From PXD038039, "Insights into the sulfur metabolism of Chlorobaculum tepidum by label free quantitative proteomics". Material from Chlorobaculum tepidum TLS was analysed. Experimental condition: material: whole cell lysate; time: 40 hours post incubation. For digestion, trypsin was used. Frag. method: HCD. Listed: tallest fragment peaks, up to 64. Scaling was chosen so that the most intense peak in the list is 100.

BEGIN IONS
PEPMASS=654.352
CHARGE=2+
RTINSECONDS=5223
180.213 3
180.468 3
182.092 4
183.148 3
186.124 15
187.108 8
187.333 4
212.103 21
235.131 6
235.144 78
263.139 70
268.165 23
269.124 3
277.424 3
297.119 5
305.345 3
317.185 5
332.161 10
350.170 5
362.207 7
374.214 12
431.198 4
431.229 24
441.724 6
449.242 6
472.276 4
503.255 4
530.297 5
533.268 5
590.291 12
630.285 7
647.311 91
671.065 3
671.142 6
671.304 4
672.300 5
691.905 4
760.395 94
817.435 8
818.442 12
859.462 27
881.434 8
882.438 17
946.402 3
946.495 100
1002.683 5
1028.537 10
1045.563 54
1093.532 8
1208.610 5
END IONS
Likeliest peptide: VYVSVIGSEAQR, near certain
Mods: none | Calculated monoisotopic mass: 1306.6881 Da | Matched intensity: 75% | Protein match: Ribosome-binding factor A (rbfA, Q8KFT0) | Neutral mass: 1306.689 Da | Residues whose order the peaks leave open: V1-Y2, A10-R12
Fragment ions: 946.50 y9, 760.40 y7, 647.31 y6, 235.14 a2, 263.14 b2, 1045.56 y10, 859.46 y8, 431.23 b4-H2O, 374.21 y3, 590.29 y5, 1028.54 y10-NH3, 332.16 YVS-H2O internal, 187.11 VS internal, 630.29 y6-NH3, 362.21 b3, 449.24 b4, 350.17 YVS internal, 530.30 b5-H2O, 503.26 y4